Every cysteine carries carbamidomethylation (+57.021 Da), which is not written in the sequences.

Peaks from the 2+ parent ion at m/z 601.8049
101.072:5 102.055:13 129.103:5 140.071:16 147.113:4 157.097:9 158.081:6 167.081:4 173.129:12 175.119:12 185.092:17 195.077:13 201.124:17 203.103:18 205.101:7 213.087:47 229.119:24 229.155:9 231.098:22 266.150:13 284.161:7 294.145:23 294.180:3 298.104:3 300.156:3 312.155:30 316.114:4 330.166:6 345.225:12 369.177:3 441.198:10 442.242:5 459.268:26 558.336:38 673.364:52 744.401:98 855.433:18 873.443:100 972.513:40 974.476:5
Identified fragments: {"873.44": "y8+", "744.40": "y7+", "673.36": "y6+", "213.09": "b2-H2O+", "972.51": "y9+", "558.34": "y5+", "312.16": "b3-H2O+", "459.27": "y4+", "229.12": "int. VE", "231.10": "b2+", "855.43": "y8-H2O+", "203.10": "a2+", "201.12": "int. TV", "102.06": "a1+", "175.12": "y1+", "345.23": "y3+", "173.13": "int. TV-CO", "441.20": "b4-H2O+", "330.17": "b3+", "442.24": "y4-NH3+", "316.11": "int. EAD", "298.10": "int. EAD-H2O", "300.16": "int. VEA"}
Peptide candidates:
* Q(+0.98)TVEADVNGLR - 99%
Theoretical neutral mass: 1201.5939 Da
Mass error: +1.1 ppm
Bonds covered: 8 of 10
Organism: Homo sapiens

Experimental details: Sample source (organism): Homo sapiens. The sample: material: saliva; clinical group: healthy; fraction: 6. Enzyme: trypsin. The peptide ions were fragmented by HCD.